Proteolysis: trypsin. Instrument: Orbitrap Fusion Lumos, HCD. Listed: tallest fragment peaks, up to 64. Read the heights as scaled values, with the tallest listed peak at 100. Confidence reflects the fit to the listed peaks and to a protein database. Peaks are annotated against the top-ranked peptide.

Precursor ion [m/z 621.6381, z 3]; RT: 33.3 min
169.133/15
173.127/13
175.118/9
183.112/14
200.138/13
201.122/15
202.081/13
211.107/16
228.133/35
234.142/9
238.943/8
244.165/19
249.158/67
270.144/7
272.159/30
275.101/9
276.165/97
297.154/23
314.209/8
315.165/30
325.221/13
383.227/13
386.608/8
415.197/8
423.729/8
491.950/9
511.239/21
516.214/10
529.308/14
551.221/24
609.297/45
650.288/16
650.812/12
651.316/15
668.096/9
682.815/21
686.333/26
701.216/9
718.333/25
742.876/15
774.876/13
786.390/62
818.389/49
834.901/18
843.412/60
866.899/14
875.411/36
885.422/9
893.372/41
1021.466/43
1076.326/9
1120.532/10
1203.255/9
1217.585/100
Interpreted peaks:
m/z 175.118: y1 +R
m/z 276.165: y2 +T
m/z 551.221: y4 +C(cam)D
m/z 650.288: y5 +V
m/z 893.372: y7 +NE
m/z 1021.466: y8 +K
m/z 511.239: y8²⁺
m/z 1120.532: y9 +V
m/z 1217.585: y10 +P
m/z 609.297: y10²⁺
m/z 682.815: y11²⁺ +M(ox)
m/z 718.333: y12²⁺ +A
m/z 774.876: y13²⁺ +L
m/z 818.389: y14²⁺ +S
m/z 875.411: y15²⁺ +N
m/z 228.133: b2 +IN
m/z 315.165: b3 +S
m/z 650.812: y11-CH4SO²⁺
m/z 686.333: y12-CH4SO²⁺
m/z 742.876: y13-CH4SO²⁺
m/z 786.390: y14-CH4SO²⁺
m/z 843.412: y15-CH4SO²⁺
m/z 866.899: y15-NH3²⁺
m/z 211.107: b2-NH3
m/z 297.154: b3-H2O
m/z 200.138: a2
m/z 173.127: SL-CO internal
m/z 183.112: SL-H2O internal
m/z 201.122: SL internal
m/z 202.081: NS internal
m/z 272.159: SLA internal
m/z 325.221: PVK internal
m/z 415.197: AM(ox)PV internal
m/z 651.316: y11-CH4SO²⁺ isotope
Possible sequences:
#1 INSLAM(ox)PVKNEVC(cam)DTR (0.99)
Chemical formula: C76H131N23O27S2 | Intensity explained: 79% | Cleavages seen: 13 of 15 | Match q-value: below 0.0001 | Observed mass: 1861.892 Da